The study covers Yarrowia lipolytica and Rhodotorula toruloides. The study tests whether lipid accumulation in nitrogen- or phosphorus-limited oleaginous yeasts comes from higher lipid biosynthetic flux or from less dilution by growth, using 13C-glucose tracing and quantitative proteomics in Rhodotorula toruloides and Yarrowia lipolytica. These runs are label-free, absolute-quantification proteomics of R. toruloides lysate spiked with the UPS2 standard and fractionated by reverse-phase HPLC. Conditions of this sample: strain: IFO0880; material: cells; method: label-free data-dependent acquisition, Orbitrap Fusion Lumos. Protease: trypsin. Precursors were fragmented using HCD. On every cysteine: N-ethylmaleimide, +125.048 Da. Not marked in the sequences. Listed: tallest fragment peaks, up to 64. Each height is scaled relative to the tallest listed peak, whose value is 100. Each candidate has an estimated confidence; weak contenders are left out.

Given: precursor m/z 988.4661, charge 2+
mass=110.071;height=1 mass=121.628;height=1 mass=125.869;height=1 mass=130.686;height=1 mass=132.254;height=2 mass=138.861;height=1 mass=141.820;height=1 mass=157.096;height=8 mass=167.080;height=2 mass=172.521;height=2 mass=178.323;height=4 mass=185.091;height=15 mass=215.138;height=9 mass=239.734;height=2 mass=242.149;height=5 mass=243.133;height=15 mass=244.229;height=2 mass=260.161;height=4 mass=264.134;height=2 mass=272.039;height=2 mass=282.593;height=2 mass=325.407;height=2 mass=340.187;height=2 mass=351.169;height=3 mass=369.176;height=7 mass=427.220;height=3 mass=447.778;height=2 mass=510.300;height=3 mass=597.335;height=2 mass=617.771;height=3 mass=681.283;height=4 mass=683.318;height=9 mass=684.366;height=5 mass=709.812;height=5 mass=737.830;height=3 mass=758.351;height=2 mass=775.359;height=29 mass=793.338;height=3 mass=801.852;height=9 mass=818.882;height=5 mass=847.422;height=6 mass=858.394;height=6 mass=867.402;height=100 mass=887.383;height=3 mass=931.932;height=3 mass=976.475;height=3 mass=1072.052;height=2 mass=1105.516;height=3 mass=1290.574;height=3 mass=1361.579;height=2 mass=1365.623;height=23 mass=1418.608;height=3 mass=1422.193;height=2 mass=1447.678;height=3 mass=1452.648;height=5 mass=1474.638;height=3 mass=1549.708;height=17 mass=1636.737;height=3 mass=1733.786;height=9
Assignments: 867.402 (y15²⁺), 775.359 (y13²⁺), 1365.623 (y11), 1549.708 (y13), 185.091 (int. PS), 243.133 (b2), 683.318 (y11²⁺), 215.138 (a2), 1733.786 (y15), 157.096 (int. PS-CO), 369.176 (int. PSPS), 858.394 (y15-H2O²⁺), 847.422 (y7), 242.149 (y2-H2O), 684.366 (y6), 1452.648 (y12), 818.882 (y14²⁺), 260.161 (y2), 931.932 (y16²⁺), 1636.737 (y14), 1105.516 (y9), 976.475 (y8), 793.338 (b14-H2O²⁺), 510.300 (y4), 427.220 (b4), 1361.579 (b12-H2O), 597.335 (y5), 340.187 (b3), 167.080 (int. PS-H2O), 110.071 (imm. H)
Ranking:
1. IEPSPSPYEEYSSHLQL	secure
Mods: none; Elemental formula: C89H130N20O31; Explained intensity: 81%; Backbone bonds with an ion: 13 of 16; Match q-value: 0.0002; Taxon: Rhodotorula toruloides; Precursor neutral mass: 1974.918 Da